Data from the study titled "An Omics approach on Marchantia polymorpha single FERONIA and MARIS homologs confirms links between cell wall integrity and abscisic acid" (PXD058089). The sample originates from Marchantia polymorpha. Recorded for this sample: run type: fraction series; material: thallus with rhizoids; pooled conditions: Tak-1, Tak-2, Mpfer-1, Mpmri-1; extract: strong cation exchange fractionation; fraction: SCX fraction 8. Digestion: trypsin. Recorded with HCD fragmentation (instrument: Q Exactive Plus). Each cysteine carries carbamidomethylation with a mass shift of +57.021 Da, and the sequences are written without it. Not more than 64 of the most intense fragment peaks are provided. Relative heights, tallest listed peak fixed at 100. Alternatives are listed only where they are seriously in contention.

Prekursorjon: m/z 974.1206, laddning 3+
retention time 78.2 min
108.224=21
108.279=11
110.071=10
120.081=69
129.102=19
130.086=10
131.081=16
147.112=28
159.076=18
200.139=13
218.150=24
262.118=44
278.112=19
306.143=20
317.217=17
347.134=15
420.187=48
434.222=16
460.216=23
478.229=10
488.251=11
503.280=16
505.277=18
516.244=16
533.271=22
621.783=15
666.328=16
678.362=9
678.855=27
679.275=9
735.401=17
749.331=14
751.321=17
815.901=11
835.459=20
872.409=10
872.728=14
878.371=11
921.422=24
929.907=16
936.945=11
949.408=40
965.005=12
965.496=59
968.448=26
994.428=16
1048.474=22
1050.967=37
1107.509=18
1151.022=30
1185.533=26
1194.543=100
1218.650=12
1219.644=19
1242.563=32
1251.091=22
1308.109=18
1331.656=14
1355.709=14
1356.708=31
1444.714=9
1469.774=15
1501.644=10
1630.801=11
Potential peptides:
#1 SAFNISSILENKDGSN(deam)GHVAEGEESAEK	90%
Modified residues: deamidation on N16
Chemical formula: C121H190N34O50
Precursor mass error: +1.0 ppm
Bonds covered: 18 of 27
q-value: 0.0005
Measured neutral mass: 2919.340 Da
Order taken from the database: S1-A2, N11-D13, G14-N16, G22-E24, S25-E27
Labelled peaks:
y(1)+	147.112
y(4)+	434.222
y(7)+	749.331
y(8)+	878.371
y(9)+	949.408
y(10)+	1048.474
y(11)+	1185.533
y(12)+	1242.563
y(12)++	621.783
y(15)+	1501.644
y(15)++	751.321
y(18)++	929.907
y(19)++	994.428
y(20)++	1050.967
y(21)++	1107.509
y(22)++	1151.022
y(23)++	1194.543
y(24)++	1251.091
y(25)++	1308.109
y(25)+++	872.409
y(26)+++	921.422
b(2)+	159.076
b(3)+	306.143
b(4)+	420.187
b(5)+	533.271
b(18)++	936.945
y(1)-H2O+	129.102
y(1)-NH3+	130.086
b(5)-NH3+	516.244
a(2)+	131.081
a(5)+	505.277
prec-NH3+++	968.448
int(FN)	262.118
imm(H)	110.071
imm(F)	120.081